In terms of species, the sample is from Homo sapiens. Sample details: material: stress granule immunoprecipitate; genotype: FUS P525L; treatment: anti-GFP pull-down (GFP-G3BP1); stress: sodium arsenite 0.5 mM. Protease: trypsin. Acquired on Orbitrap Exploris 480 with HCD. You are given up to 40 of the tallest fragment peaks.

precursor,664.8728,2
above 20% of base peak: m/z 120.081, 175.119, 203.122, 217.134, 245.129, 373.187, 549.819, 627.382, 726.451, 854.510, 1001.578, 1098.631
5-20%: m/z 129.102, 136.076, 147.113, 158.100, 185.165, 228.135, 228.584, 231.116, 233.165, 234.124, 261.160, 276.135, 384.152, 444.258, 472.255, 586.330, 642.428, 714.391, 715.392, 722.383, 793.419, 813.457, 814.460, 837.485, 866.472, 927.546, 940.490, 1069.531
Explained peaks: y1 +R at 175.119, y5 at 627.382, y6 +V at 726.451, y7 +Q at 854.510, y8 +F at 1001.578, y9 +P at 1098.631, y9^2+ at 549.819, b2 +MV at 231.116, y7-17 at 837.485, a2 at 203.122, PF-28 internal at 217.134, QV internal at 228.135, PF internal at 245.129, FQ internal at 276.135, PFQ internal at 373.187, VPFQ internal at 472.255, Imm-F at 120.081
Potential peptides:
  MVPFQVPEILR (prob. 99%)
PTMs: none | Calculated mass: 1327.7322 Da | Precursor mass error: -0.9 ppm | Intensity explained: 72% | Bonds covered: 6 of 10 | Protein match: ATP-dependent RNA helicase DHX30 (DHX30, Q7L2E3) | Residues: 803-813 | Neutral mass: 1327.731 Da
Likely interfering peptide: LFEFAGYDVLR (2+), giving b2 at 261.160, y6 at 722.383, y7 at 793.419, y8 at 940.490, y9 at 1069.531